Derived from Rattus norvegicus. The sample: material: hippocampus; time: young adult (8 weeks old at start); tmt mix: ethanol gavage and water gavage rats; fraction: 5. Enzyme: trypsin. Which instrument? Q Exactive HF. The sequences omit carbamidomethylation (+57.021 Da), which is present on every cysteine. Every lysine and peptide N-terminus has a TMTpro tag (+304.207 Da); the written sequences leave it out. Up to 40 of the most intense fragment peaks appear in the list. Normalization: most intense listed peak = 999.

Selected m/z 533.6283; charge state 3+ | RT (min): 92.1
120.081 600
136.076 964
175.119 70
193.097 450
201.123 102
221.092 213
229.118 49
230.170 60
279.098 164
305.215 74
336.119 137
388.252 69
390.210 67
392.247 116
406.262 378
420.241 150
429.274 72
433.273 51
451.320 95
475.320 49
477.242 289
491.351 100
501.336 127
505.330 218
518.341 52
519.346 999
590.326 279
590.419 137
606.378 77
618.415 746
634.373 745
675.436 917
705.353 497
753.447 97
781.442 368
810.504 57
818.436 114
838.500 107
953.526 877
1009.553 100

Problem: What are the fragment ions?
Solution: {"175.119": "y1 +R", "390.210": "y3 +TN", "477.242": "y4 +S", "590.326": "y5 +L", "705.353": "y6 +D", "818.436": "y7 +L", "392.247": "b1 +S", "505.330": "b2 +L", "634.373": "b3 +E", "781.442": "b4 +F", "1009.553": "b6 +LD", "606.378": "a3", "753.447": "a4", "120.081": "imm. F", "305.215": "intact tag"}

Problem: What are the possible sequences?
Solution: SLEFLDLSTNR (0.99)

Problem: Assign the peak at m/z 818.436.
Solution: The signal at m/z 818.436 is annotated y7: the last 7 residues (LDLSTNR), charge 1+.

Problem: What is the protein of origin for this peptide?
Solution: Leucine-rich repeat transmembrane neuronal protein 2 (Lrrtm2, D4A7P2), residues 182 to 192.

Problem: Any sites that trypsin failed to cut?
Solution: The peptide contains none.